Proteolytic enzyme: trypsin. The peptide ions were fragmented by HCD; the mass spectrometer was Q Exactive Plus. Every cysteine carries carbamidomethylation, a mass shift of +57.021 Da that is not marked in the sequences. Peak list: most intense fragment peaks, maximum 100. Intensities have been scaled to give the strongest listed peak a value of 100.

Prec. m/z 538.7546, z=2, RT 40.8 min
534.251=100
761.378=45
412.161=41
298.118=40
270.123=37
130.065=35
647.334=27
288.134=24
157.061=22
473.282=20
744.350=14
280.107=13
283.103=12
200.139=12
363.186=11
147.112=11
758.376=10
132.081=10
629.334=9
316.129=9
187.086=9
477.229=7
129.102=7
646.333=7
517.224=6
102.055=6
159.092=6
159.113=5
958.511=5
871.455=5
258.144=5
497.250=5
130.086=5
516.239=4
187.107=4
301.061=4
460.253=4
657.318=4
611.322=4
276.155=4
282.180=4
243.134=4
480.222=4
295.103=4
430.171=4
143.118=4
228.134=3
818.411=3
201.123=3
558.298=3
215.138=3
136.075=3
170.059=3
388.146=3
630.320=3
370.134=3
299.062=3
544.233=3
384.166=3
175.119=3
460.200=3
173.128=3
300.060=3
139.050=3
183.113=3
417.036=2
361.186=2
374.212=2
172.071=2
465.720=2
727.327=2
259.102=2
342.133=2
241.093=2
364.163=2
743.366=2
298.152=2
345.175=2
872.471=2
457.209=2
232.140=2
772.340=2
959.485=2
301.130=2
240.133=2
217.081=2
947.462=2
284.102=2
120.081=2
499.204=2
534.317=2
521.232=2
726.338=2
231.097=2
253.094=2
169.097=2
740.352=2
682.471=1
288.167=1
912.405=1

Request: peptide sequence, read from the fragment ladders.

The precursor ion (m/z 538.7546, charge 2+) has a neutral mass of 1075.495 Da.

Reading from the C-terminal end, the y series starts at water plus a proton (19.018):
y1 147.112: +128.094 = K
y2 276.155: +129.043 = E
y3 363.186: +87.031 = S
y4 477.229: +114.043 = N
y5 534.251: +57.022 = G
y6 647.334: +113.083 = L/I
y7 761.378: +114.044 = N
y8 947.462: +186.084 = W
From: last y ion; to: whole peptide (MH+); difference: 129.04 = E

The b series goes from the N-terminus, and its starting value is a proton (1.007):
b2 316.129: +315.122 = maybe E + W; order not shown
b3 430.171: +114.042 = N

The peptide assignment is EWNIGNSEK, for which the calculated mass is 1075.493 Da. The ladders do not distinguish L from I.

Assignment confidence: secure, 99%
Ions assigned:
a_1	102.06
y_1-H2O	129.10
y_1-NH3	130.09
y_1	147.11
immonium W	159.09
internal-GN	172.07
internal-NI-CO	200.14
internal-SE	217.08
internal-NI	228.13
internal-GNS-H2O	241.09
y_2-H2O	258.14
internal-GNS	259.10
y_2	276.16
a_2	288.13
b_2-H2O	298.12
internal-WN	301.13
b_2	316.13
y_3-H2O	345.18
y_3	363.19
internal-GNSE	388.15
b_3-H2O	412.16
b_3	430.17
y_4-NH3	460.20
y_8-NH3++	465.72
y_4	477.23
y_5-H2O	516.24
y_5-NH3	517.22
y_5	534.25
y_6	647.33
y_7-H2O	743.37
y_7-NH3	744.35
y_7	761.38
y_8	947.46